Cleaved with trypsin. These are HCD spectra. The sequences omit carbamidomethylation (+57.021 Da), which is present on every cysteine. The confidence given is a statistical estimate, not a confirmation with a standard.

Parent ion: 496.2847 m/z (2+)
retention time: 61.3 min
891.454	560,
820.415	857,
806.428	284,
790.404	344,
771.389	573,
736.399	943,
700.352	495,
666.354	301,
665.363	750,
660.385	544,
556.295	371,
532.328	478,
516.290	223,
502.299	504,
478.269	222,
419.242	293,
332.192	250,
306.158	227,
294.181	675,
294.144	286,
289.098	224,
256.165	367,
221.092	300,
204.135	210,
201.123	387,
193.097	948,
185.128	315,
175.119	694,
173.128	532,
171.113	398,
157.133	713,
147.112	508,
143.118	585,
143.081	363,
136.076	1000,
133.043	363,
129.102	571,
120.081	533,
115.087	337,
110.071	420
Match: AAIAYGLGAGK (99%)
Modifications: none | Molecular formula: C45H74N12O13 | Theoretical neutral mass: 990.5498 Da | Precursor mass error: +5.1 ppm | Matched intensity: 31% | Bonds covered: 7 of 10 | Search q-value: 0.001 | Protein: Hsp70 chaperone Ssb (SSB1, Q5A397) | Location: 181-191 | Taxon: Candida albicans | Neutral mass: 990.555 Da | Specificity: one end was not made by the enzyme | Residues whose order the peaks leave open: G6-L7, G8-A9
Peak identities: 115.087 [a2], 129.102 [y1-H2O], 136.076 [immonium Y], 143.081 [b2], 147.112 [y1], 204.135 [y2], 256.165 [b3], 332.192 [y4], 502.299 [y6], 665.363 [y7], 736.399 [y8]